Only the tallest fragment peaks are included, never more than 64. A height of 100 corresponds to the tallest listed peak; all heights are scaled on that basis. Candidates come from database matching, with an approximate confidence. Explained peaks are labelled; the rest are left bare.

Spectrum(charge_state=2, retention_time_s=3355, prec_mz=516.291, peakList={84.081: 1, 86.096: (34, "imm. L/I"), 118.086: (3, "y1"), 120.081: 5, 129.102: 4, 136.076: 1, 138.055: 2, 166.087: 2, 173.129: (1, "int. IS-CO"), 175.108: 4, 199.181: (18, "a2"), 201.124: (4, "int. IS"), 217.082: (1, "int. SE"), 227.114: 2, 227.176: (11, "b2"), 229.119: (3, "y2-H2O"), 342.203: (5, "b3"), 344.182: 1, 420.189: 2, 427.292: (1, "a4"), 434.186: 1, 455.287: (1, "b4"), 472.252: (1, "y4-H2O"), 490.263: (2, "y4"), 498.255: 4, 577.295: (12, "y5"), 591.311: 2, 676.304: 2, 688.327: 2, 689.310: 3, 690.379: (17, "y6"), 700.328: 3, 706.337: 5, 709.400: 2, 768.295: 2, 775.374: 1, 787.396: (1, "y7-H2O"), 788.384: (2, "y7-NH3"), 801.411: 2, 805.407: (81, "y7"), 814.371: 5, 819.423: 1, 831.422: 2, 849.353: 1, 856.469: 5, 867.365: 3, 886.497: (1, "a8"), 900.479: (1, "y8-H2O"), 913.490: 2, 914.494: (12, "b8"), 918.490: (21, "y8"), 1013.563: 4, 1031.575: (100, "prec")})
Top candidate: ILDISRSEV
Confidence in the match: very high
Also possible: n/a
Modified residues: none
Formula: C44H78N12O16
Monoisotopic mass: 1030.5659 Da
Explained intensity: 81%
Bonds covered: 6 of 8
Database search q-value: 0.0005
Species: Homo sapiens

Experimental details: Sample: Homo sapiens. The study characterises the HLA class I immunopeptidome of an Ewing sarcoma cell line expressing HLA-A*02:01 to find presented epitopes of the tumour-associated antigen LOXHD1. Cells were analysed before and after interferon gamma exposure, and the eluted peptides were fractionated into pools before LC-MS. Recorded for this sample: run type: fraction series; strain: SK-N-MC expressing HLA-A*02:01; material: cells; health: Ewing sarcoma; treatment: untreated; extract: HLA class I peptides (bb7.2 immunoprecipitation); fraction: 9. Enzyme field: none; sample not digested. The instrument used was Orbitrap Fusion.